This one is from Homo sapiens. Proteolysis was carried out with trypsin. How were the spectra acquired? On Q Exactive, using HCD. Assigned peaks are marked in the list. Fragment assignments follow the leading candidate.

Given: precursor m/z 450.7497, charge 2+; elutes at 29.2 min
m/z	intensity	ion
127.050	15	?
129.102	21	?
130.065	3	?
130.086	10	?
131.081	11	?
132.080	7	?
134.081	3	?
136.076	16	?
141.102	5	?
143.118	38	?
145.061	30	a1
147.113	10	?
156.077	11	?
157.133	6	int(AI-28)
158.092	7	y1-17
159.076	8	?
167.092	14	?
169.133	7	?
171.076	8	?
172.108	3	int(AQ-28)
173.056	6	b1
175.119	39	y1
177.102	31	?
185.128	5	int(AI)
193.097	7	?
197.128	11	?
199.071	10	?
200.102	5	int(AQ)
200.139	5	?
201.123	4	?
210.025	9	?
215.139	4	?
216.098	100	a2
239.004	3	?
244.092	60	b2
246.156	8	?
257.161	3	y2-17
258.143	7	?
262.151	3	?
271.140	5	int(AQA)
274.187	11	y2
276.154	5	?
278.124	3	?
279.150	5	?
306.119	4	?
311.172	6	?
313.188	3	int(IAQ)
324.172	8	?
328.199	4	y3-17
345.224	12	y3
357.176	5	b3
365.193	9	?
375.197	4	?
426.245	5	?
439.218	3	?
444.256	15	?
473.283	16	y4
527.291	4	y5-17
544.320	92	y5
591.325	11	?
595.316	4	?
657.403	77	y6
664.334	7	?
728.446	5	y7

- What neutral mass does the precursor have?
  Using (m/z − 1.00728) × 2, the mass is 899.485 Da.

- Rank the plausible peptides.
  * (+57.02)-DAIAQAVR	fairly confident, 85%
* D(+57.02)AIAQAVR	doubtful, 5%

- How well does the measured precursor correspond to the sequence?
  The deviation from the calculated m/z of 450.7485 is +2.6 ppm.

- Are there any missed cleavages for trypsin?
  No missed sites.